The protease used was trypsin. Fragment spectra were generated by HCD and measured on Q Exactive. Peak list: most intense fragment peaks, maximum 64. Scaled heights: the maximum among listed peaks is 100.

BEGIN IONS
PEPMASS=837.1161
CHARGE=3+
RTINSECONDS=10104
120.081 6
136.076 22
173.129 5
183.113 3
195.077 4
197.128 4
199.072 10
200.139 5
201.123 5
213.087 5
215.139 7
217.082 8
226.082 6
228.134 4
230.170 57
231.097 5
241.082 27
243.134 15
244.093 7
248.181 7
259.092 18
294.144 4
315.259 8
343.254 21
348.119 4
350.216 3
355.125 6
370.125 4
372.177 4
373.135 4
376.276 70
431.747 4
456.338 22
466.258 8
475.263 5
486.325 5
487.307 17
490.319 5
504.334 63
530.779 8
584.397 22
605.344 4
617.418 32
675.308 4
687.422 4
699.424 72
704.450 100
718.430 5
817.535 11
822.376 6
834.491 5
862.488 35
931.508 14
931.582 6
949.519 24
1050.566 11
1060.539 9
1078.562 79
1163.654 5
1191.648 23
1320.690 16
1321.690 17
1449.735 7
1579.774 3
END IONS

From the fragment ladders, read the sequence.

Precursor neutral mass is 2508.326 Da (m/z 837.1161, charge state 3+).

y-ion ladder, read starting at the C-terminus, from H2O plus a proton (19.018):
y1 376.276: +357.258 = K(+229.16)
y2 504.334: +128.058 = Q
y3 617.418: +113.084 = L/I
y4 704.450: +87.032 = S
y5 817.535: +113.085 = L/I
y6 931.582: +114.047 = N
What remains between the final y ion and the whole peptide (MH+)? 1577.75 = an unassigned stretch

Here is the b series, read from the N-terminus and starting from a proton (1.007):
b1 343.254: +342.247 = L/I with the terminal +229.16
b2 456.338: +113.084 = L/I
b3 584.397: +128.059 = Q
b4 699.424: +115.027 = D
b5 862.488: +163.064 = Y
b6 949.519: +87.031 = S
b7 1078.562: +129.043 = E
b8 1191.648: +113.086 = L/I
b9 1320.690: +129.042 = E
b10 1449.735: +129.045 = E

b 1449.735 plus y 931.582 differs from the neutral mass plus two protons by 129.02 = E

The peptide that matches is [TMT6plex]-LLQDYSELEEENISLQK[TMT6plex], with a calculated mass of 2508.336 Da. The mass differences alone cannot distinguish L from I.

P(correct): 0.99
Peaks accounted for: 376.276: y1 | 504.334: y2 | 617.418: y3 | 704.450: y4 | 817.535: y5 | 931.582: y6 | 343.254: b1 | 456.338: b2 | 584.397: b3 | 699.424: b4 | 862.488: b5 | 949.519: b6 | 1078.562: b7 | 1191.648: b8 | 1320.690: b9 | 1449.735: b10 | 486.325: y2-18 | 487.307: y2-17 | 687.422: y4-17 | 931.508: b6-18 | 315.259: a1 | 834.491: a5 | 1050.566: a7 | 1163.654: a8 | 173.129: int. IS-28 | 183.113: int. IS-18 | 199.072: int. SE-18 | 200.139: int. NI-28 | 201.123: int. IS | 215.139: int. EL-28 | 217.082: int. SE | 228.134: int. NI | 231.097: int. EE-28 | 241.082: int. EE-18 | 243.134: int. EL | 244.093: int. QD | 259.092: int. EE | 355.125: int. EEN-18 | 372.177: int. ELE | 373.135: int. EEN | 136.076: imm. Y | 230.170: tag ion | 1321.690: b9 13C